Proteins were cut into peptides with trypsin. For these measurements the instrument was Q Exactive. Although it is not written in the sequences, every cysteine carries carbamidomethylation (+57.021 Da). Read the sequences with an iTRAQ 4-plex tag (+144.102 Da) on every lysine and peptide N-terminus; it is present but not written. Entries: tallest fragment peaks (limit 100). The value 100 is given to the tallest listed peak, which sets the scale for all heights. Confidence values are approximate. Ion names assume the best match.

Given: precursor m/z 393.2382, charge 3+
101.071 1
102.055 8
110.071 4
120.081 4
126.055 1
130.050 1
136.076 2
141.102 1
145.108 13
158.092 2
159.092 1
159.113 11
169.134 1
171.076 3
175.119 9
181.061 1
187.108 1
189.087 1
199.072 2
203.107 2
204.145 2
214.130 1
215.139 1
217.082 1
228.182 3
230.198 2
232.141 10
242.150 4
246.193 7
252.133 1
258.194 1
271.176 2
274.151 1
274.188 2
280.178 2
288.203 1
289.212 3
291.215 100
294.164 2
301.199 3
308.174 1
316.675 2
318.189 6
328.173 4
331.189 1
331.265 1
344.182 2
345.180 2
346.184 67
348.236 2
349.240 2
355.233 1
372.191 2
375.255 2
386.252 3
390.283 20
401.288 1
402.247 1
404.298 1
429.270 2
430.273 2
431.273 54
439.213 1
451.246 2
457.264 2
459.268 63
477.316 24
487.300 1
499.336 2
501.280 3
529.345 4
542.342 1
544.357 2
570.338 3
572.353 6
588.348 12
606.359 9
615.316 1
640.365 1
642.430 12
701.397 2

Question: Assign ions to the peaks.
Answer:
  291.215 y1
  346.184 b2
  459.268 b3
  431.273 a3
  477.316 y3
  390.283 y2
  145.108 tag ion
  588.348 y4-H2O
  159.113 internal-SV-CO
  232.141 b1
  606.359 y4
  102.055 immonium E
  318.189 a2
  572.353 b4
  328.173 b2-H2O
  544.357 a4
  199.072 internal-ES-H2O
  274.188 y1-NH3
  701.397 b5
  204.145 a1
  217.082 internal-ES
  187.108 internal-SV
  189.087 internal-ES-CO

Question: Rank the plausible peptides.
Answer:
#1 SNLLESVK, 0.99

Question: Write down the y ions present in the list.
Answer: y1, y2, y3 and y4.

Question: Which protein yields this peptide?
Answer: Dynein axonemal heavy chain 8 (Dnah8, Q91XQ0), residues 1436 to 1443.

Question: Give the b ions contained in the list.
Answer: b1, b2, b3, b4 and b5.

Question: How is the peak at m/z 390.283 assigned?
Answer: The signal at m/z 390.283 corresponds to y2, namely the last 2 residues (VK), charge 1+.